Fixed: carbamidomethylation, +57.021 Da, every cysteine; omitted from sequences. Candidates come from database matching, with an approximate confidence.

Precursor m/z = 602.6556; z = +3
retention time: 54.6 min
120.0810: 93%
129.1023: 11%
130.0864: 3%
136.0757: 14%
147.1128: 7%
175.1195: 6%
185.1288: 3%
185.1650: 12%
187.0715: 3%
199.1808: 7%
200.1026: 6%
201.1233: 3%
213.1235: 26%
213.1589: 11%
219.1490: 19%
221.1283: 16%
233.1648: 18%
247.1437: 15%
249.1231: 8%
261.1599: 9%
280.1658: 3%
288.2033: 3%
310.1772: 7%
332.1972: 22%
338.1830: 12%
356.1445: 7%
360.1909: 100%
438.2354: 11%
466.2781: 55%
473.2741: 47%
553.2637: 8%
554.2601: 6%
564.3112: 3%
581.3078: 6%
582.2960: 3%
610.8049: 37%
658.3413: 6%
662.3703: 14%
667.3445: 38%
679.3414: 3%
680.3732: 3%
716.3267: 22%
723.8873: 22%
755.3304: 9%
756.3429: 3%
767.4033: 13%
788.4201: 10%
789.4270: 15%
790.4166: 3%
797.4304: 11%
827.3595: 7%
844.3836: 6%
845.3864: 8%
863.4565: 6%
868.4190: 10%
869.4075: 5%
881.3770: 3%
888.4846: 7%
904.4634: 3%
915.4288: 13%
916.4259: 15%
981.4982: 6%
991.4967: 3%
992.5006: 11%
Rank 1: [Acetyl]-GLFILGTASHSVDYRK (very strong)
Molecular formula: C82H128N22O24 | Monoisotopic mass: 1804.9472 Da | Cleavages seen: 12 of 15 | Protein's organism: Homo sapiens | Residues the ladder does not order: G1-L2, T7-A8, Y14-R15
Ions assigned:
ion	m/z
y1	147.1128
y3	466.2781
y4	581.3078
y5	680.3732
y6	767.4033
y7	904.4634
y8	991.4967
y10²⁺	582.2960
y11²⁺	610.8049
y12²⁺	667.3445
y13²⁺	723.8873
y14²⁺	797.4304
b2	213.1235
b3	360.1909
b4	473.2741
y1-H2O	129.1023
y1-NH3	130.0864
y5-H2O	662.3703
y12-H2O²⁺	658.3413
y14-H2O²⁺	788.4201
a2	185.1288
a3	332.1972
LF-CO internal	233.1648
LF internal	261.1599
F immonium	120.0810
Y immonium	136.0757
Probable co-eluting peptide: LVEALDLFER/2 at m/z 602.83, with y1 175.1195, b2 213.1589, y4 564.3112, y5 679.3414, y7 863.4565, y8 992.5006

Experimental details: The specimen is from Homo sapiens. Protein digestion was performed with trypsin. The spectra were recorded with HCD fragmentation.